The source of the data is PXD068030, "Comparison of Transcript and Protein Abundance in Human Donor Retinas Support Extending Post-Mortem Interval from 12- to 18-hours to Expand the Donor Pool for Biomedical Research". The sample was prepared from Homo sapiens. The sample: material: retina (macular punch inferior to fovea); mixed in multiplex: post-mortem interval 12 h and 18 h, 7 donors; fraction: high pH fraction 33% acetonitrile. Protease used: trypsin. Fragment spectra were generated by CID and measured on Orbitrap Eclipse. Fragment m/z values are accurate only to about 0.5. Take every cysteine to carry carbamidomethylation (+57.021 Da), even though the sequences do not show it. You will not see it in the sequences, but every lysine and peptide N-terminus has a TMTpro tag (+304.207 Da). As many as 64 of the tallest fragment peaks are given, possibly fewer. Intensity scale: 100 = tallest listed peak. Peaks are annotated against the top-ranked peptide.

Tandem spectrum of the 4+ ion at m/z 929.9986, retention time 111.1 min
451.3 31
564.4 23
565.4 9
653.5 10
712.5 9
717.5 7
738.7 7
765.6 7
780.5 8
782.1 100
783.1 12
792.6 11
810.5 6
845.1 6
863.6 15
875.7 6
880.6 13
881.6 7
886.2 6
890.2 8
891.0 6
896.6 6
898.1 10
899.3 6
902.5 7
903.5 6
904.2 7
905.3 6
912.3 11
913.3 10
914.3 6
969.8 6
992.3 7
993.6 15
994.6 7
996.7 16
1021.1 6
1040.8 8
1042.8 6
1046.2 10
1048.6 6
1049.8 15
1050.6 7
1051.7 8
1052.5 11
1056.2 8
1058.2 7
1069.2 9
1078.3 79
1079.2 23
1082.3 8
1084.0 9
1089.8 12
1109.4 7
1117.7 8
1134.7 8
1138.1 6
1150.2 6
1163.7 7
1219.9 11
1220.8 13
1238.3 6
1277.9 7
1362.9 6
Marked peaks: 451.3 is y1 +K, 564.4 is y2 +I, 792.6 is y4 +DI, 969.8 is y16++, 1049.8 is y17++ +C, 1078.3 is y18++ +G, 1134.7 is y19++ +I, 1277.9 is y22++ +DGN, 1362.9 is y24++ +GL, 717.5 is b4, 880.6 is b5 +Y, 993.6 is b6 +I, 1163.7 is b8 +GL, 782.1 is b12++, 996.7 is b16++, 1117.7 is b19++ +NGA, 1238.3 is b22++ +GLA, 1069.2 is y18-H2O++, 863.6 is y14++ or b5-NH3, 565.4 is y2 isotope, 881.6 is b5 isotope, 994.6 is b6 isotope
Assignment: ANLNYIGLDGNIGCLVNGAGLAMATM(ox)DIIK (fair, 75%); ANLNYIGLDGNIGCLVNGAGLAM(ox)ATMDIIK (speculative, 20%)
Neutral mass: 3715.965 Da